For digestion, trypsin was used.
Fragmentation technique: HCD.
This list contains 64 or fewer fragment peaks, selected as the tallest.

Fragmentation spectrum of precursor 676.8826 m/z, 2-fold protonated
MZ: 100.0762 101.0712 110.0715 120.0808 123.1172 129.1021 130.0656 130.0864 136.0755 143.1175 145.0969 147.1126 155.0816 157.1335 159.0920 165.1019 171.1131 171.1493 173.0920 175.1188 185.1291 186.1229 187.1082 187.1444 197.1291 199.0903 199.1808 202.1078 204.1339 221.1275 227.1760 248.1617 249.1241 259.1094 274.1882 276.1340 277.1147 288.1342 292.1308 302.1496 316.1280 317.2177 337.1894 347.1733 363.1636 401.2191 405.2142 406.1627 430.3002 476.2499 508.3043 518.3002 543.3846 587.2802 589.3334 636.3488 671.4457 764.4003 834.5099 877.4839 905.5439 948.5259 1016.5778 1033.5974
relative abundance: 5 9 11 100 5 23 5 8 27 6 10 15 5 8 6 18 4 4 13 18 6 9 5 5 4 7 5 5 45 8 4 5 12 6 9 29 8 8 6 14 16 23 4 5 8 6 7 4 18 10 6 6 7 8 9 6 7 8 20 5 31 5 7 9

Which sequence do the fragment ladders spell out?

Precursor m/z 676.8826, charge 2+, neutral mass 1351.751 Da.

For the y series, read from the C-terminus and start from water plus a proton (19.018):
y1 147.1126: +128.0948 = K
y2 204.1339: +57.0213 = G
y3 317.2177: +113.0838 = L/I
y4 430.3002: +113.0825 = L/I
y5 543.3846: +113.0844 = L/I
y6 671.4457: +128.0611 = Q
y7 834.5099: +163.0642 = Y
y8 905.5439: +71.0340 = A
y9 1033.5974: +128.0535 = Q
Last y ion to whole peptide (MH+): 319.16 = perhaps R + Y (order unknown)

These singly charged ions give only part of the sequence: [gap 319.16]QAYQLLLGK. L = Leu or Ile.

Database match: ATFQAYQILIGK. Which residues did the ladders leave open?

Gap 319.16 -> ATF (319.153)
The peptide's calculated mass is 1351.750 Da.

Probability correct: 0.99
Ion assignments:
imm Q	101.0712
imm F	120.0808
y1-H2O	129.1021
y1-NH3	130.0864
imm Y	136.0755
int(IG-CO)	143.1175
a2	145.0969
y1	147.1126
b2-H2O	155.0816
int(IG)	171.1131
b2	173.0920
y2-H2O	186.1229
y2-NH3	187.1082
int(IL-CO)	199.1808
y2	204.1339
int(TF-CO)	221.1275
int(IL)	227.1760
int(TF)	249.1241
int(FQ)	276.1340
int(YQ)	292.1308
b3-H2O	302.1496
y3	317.2177
int(FQA)	347.1733
int(QAY)	363.1636
int(YQI)	405.2142
y4	430.3002
int(AYQI)	476.2499
int(YQIL)	518.3002
y5	543.3846
y6	671.4457
y7	834.5099
y8	905.5439
y9-NH3	1016.5778
y9	1033.5974